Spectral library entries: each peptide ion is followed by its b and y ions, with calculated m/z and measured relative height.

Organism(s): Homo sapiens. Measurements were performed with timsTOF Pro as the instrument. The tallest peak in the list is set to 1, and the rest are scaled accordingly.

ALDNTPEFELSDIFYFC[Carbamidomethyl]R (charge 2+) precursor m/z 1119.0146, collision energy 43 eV
* (414.198 0.219) [b4]
* (515.246 1.000) [b5]
* (645.281 0.788) [y4]
* (792.350 0.425) [y5]
* (905.434 0.331) [y6]
* (1020.461 0.375) [y7]
* (1107.493 0.594) [y8]
* (1217.568 0.225) [b11]

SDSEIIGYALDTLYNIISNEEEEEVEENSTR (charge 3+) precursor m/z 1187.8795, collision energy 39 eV
* (477.242 1.000) [y4]
* (532.225 0.531) [b5]
* (546.744 0.156) [y9(2+)]
* (606.284 0.133) [y5]
* (645.309 0.370) [b6]
* (702.330 0.294) [b7]
* (735.327 0.403) [y6]
* (740.308 0.531) [y12(2+)]
* (797.329 0.436) [y13(2+)]
* (834.395 0.223) [y7]
* (840.845 0.303) [y14(2+)]
* (865.394 0.256) [b8]
* (953.929 0.379) [y16(2+)]
* (963.438 0.365) [y8]
* (1049.515 0.289) [b10]
* (1092.480 0.398) [y9]

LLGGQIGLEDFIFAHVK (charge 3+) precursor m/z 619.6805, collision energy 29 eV
* (227.175 0.365) [b2]
* (246.181 0.437) [y2]
* (301.176 0.263) [y5(2+)]
* (341.218 0.188) [b4]
* (357.719 0.281) [y6(2+)]
* (383.240 0.448) [y3]
* (454.277 0.225) [y4]
* (469.277 0.233) [b5]
* (582.361 0.156) [b6]
* (601.346 0.333) [y5]
* (609.830 0.126) [y10(2+)]
* (638.340 0.268) [y11(2+)]
* (639.382 0.206) [b7]
* (694.882 0.276) [y12(2+)]
* (714.430 0.268) [y6]
* (752.466 0.172) [b8]
* (815.933 1.000) [y15(2+)]
* (861.498 0.027) [y7]
* (872.475 0.375) [y16(2+)]
* (881.509 0.080) [b9]
* (976.525 0.164) [y8]
* (996.536 0.064) [b10]
* (1105.568 0.281) [y9]
* (1143.604 0.228) [b11]
* (1218.652 0.118) [y10]
* (1275.673 0.249) [y11]
* (1388.757 0.236) [y12]

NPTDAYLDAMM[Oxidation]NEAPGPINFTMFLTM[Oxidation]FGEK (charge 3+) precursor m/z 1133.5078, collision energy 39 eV
* (333.177 1.000) [y3]
* (428.178 0.482) [b4]
* (480.245 0.560) [y4]
* (499.215 0.832) [b5]
* (627.281 0.539) [y5]
* (662.278 0.566) [b6]
* (684.322 0.769) [y11(2+)]
* (728.328 0.671) [y6]
* (741.344 0.594) [y12(2+)]
* (775.362 0.231) [b7]
* (841.412 0.783) [y7]
* (846.412 0.888) [y14(2+)]
* (923.449 0.951) [y16(2+)]
* (958.968 0.644) [y17(2+)]
* (988.481 0.336) [y8]
* (1023.489 0.671) [y18(2+)]
* (1092.467 0.441) [b10]
* (1119.521 0.448) [y9]
* (1220.569 0.434) [y10]
* (1239.502 0.602) [b11]
* (1367.637 0.378) [y11]
* (1482.588 0.084) [b13]
* (1553.625 0.832) [b14]